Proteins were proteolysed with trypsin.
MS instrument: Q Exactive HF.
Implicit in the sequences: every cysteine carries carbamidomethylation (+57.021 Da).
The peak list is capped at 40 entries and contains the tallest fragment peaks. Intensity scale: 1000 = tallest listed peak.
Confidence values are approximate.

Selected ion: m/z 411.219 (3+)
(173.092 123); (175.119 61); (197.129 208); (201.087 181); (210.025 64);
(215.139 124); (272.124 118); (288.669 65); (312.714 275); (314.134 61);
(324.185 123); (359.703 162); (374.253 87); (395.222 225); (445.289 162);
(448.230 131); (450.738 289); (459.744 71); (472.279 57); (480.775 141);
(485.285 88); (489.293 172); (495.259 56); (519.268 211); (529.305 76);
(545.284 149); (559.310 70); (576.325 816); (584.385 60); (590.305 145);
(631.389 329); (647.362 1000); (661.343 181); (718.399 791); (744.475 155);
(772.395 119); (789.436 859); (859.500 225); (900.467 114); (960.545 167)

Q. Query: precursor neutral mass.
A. 1230.635 Da, from (m/z − 1.00728) × 3.

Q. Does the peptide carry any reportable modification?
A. No, nothing to report.

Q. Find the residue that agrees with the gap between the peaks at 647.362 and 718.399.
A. The step is 71.037; alanine (A) has residue mass 71.037 and matches it.

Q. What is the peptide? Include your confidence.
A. ELAEAAASWRK (prob. 99%)

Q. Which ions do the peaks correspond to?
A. [(173.092, "internal-AE-CO"), (201.087, "internal-AE"), (215.139, "a2"), (272.124, "internal-AEA"), (288.669, "y4 2+"), (324.185, "y5 2+"), (359.703, "y6 2+"), (395.222, "y7 2+"), (450.738, "y8-H2O 2+"), (459.744, "y8 2+"), (489.293, "y3"), (495.259, "y9 2+"), (576.325, "y4"), (647.362, "y5"), (718.399, "y6"), (789.436, "y7"), (900.467, "y8-H2O")]

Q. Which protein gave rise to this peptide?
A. Alpha-1,3/1,6-mannosyltransferase ALG2 (CHLRE_02g095147v5, A0A2K3E1V4), residues 211 to 221.